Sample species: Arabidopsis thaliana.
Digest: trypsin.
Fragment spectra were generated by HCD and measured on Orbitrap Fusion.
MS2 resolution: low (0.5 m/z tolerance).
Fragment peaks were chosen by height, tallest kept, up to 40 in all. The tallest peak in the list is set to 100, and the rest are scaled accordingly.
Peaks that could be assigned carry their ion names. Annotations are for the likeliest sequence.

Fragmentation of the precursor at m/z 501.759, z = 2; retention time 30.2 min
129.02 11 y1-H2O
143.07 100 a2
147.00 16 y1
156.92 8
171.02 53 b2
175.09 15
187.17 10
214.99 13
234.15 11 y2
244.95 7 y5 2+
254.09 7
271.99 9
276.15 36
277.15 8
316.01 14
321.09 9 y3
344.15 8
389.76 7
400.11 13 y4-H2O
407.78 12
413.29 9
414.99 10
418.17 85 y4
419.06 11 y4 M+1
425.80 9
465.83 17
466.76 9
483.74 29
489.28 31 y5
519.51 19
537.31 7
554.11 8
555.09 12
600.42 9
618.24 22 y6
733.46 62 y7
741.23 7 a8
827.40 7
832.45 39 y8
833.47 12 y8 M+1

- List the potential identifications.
  AVVDEAPSSK (confidence 99%)